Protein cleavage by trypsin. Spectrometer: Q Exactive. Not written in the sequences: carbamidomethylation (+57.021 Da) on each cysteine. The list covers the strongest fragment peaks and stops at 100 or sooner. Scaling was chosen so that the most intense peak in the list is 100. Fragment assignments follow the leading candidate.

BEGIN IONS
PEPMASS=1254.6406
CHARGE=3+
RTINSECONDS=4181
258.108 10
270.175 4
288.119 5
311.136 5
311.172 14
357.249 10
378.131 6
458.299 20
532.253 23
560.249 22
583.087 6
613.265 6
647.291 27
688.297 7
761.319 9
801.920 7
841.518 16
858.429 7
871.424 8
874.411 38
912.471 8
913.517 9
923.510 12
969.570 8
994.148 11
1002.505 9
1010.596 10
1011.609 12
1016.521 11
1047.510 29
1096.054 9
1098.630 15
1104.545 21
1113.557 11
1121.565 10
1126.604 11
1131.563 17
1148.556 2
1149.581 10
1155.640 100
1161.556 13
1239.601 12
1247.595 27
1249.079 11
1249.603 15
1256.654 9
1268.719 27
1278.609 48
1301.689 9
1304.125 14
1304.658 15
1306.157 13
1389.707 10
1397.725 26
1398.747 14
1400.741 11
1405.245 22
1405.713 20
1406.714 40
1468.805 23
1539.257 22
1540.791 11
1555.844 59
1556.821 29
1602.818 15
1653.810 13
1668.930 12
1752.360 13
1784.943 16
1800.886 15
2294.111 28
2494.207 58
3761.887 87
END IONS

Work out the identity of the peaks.
y3: 357.249
y4: 458.299
y8: 841.518
y9: 969.570
y10: 1098.630
y11: 1155.640
y12: 1268.719
y14: 1468.805
y15: 1555.844
y16: 1668.930
b5: 560.249
b7: 761.319
b8: 874.411
b9: 1002.505
b10: 1149.581
b11: 1278.609
b12: 1406.714
b14: 1602.818
b14(2+): 801.920
b18(2+): 1047.510
b20: 2294.111
b22: 2494.207
b22(2+): 1247.595
b23(2+): 1304.125
b28(2+): 1539.257
y21-17(2+): 1121.565
b3-18: 258.108
b10-18: 1131.563
b12-17: 1389.707
a5: 532.253
int. SAE: 288.119
int. PVN: 311.172
int. FDD: 378.131
int. PVNFDD: 688.297

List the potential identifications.
SSTFHSNLKFEKPVNFDDISAEIGEQGVQVTLPK, 99%

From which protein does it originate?
Small heat shock protein 21 (HSP21, Q5AHH4), residues 136 to 169.